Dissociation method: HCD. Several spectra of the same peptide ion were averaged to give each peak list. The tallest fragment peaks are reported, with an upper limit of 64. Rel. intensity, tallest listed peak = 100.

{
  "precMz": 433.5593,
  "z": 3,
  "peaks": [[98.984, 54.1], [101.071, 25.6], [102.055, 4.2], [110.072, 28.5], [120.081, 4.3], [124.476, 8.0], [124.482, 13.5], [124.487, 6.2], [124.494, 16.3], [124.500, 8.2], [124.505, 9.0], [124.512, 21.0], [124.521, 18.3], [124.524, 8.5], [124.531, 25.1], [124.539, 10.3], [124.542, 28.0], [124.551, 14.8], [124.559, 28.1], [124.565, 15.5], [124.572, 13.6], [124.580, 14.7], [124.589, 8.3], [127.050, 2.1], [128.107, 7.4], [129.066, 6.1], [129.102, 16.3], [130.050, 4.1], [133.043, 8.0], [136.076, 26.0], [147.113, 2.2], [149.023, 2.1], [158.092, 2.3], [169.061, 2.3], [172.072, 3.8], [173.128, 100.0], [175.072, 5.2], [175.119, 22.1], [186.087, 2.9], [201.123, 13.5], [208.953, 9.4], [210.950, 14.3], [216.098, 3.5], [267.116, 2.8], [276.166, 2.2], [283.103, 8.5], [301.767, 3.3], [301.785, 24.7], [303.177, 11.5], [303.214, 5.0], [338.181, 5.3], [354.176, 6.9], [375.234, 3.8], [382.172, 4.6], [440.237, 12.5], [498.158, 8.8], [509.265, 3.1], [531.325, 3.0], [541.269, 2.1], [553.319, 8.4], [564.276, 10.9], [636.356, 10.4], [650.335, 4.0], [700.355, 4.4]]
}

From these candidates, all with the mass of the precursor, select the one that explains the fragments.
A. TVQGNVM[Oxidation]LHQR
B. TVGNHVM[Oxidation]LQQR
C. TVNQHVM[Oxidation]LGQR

The answer is A, TVQGNVM[Oxidation]LHQR. Matching b and y ions: 6 for A, 4 for B and 3 for C.

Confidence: firm
Peak labels: a2 (173.128); imm H (110.072); imm Q (101.071); y1 (175.119); b2 (201.123); y3 (440.237); y2 (303.177); y5-CH4SO (636.356); y4 (553.319); y5 (700.355); y1-NH3 (158.092)